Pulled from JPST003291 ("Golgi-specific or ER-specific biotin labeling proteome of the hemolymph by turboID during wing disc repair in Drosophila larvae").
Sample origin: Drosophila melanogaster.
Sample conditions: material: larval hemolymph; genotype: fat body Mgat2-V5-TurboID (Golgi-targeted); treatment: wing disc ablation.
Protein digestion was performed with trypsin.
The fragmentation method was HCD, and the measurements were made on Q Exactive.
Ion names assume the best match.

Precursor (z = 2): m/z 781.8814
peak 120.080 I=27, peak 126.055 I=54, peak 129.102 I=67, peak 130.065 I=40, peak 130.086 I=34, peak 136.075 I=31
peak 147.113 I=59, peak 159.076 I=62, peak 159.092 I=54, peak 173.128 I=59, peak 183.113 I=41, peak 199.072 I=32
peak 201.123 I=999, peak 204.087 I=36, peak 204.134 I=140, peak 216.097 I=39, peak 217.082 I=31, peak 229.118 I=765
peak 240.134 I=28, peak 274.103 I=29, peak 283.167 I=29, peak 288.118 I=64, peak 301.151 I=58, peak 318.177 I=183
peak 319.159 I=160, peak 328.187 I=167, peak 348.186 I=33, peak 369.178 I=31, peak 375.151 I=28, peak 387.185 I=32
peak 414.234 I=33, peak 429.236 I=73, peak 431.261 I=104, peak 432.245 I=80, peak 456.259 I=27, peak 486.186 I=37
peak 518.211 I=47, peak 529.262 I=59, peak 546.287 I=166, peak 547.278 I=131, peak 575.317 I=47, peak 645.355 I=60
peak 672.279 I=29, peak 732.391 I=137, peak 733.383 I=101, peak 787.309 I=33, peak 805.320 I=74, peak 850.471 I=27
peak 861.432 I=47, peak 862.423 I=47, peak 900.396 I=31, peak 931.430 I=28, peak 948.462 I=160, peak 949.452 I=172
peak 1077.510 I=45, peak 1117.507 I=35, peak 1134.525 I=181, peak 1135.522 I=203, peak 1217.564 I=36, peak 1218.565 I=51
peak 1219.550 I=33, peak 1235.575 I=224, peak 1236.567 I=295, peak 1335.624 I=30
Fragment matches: y1 +K 147.113, y2 +G 204.134, y3 +N 318.177, y4 +I 431.261, y5 +D 546.287, y6 +V 645.355, y7 +S 732.391, y8 +E 861.432, y9 +S 948.462, y10 +E 1077.510, y11 +G 1134.525, y12 +T 1235.575, b2 +DL 229.118, b3 +V 328.187, b4 +T 429.236, y1-H2O 129.102, y1-NH3 130.086, y3-NH3 301.151, y4-NH3 414.234, y5-NH3 529.262, y9-NH3 931.430, y11-NH3 1117.507, y12-H2O 1217.564, b9-H2O 900.396, a2 201.123, internal TG 159.076, internal ES-H2O 199.072, internal ES 217.082, internal GES 274.103, internal TGE 288.118, internal TGES 375.151, internal VTGE 387.185, y11 isotope 1135.522, y12-H2O isotope 1218.565
Proposed peptide: DLVTGESESVDINGK
Reliability: 0.99
Mods: none; Elemental formula: C64H107N17O28; Theoretical neutral mass: 1561.7471 Da; Share of listed intensity explained: 70%; From protein: Fondue, isoform B (fon, Q9VIX7); Observed mass: 1561.748 Da